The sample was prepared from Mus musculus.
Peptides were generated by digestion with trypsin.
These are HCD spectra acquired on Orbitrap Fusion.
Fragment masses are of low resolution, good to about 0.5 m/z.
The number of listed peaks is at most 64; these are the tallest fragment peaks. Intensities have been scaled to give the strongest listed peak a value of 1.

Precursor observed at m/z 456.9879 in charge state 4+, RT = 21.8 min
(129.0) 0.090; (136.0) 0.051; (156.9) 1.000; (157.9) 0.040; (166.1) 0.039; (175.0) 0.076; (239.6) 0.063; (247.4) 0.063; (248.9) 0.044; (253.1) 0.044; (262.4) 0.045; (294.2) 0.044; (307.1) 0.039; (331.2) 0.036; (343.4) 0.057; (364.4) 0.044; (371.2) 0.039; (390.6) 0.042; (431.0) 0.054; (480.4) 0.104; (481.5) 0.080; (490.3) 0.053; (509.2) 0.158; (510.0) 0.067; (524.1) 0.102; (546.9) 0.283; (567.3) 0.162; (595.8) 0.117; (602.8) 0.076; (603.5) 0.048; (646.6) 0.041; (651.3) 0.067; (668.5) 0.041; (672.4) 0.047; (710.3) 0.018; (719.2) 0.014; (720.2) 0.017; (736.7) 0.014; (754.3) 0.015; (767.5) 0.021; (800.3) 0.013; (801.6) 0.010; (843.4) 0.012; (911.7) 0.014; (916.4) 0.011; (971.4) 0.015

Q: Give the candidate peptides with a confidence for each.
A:
1. RHETPASSVTEALDRR (99%)

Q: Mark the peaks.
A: 175.0 [y1], 331.2 [y2], 166.1 [y2++], 431.0 [y7++], 480.4 [y8++], 567.3 [y10++], 602.8 [y11++], 651.3 [y12++], 294.2 [b2], 156.9 [y1-H2O], 129.0 [a1], 524.1 [y9++ or b4]

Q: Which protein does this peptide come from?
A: A-kinase anchor protein 10, mitochondrial (Akap10, O88845), residues 191 to 206.

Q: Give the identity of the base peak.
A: At m/z 156.9 the ion is y1-H2O, which denotes the last residue (R), charge 1+ after loss of water.